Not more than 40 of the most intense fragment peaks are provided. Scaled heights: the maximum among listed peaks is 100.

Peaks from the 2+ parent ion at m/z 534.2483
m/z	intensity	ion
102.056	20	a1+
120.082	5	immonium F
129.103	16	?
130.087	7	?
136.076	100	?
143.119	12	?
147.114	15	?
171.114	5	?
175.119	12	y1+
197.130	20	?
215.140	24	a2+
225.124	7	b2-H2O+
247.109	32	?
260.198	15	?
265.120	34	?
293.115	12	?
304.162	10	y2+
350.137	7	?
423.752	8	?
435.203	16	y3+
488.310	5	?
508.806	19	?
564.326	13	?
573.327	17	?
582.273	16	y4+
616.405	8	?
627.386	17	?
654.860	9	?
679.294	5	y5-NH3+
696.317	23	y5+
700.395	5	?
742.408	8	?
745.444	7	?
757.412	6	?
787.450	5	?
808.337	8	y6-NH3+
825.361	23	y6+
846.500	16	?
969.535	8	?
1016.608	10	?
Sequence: ELENFMER - confident, 99%
Formula: C45H70N12O16S
Mass error: +6.3 ppm
Explained intensity: 28%
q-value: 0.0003
From protein: Sigma-54-dependent Fis family transcriptional regulator (C3Y92_06275, A0A4P6HJT7)
Measured neutral mass: 1066.482 Da
Likely interfering peptide: EYYEGLTEKVEIK, 3+, precursor 534.28. Ions: y1+ = 147.114; y2+ = 260.198; b2+ = 293.115; y4+ = 488.310; y5+ = 616.405; y6+ = 745.444; y7+ = 846.500; y9+ = 1016.608

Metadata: Sample conditions: material: cells; genotype: wild type; treatment: electron donor: methanol; dose: 20 mM; medium: sulfate basal medium with cobalt and vitamin B12; time: mid-exponential phase. Proteolytic enzyme: trypsin. Fragmentation: HCD; instrument: Orbitrap Exploris 480.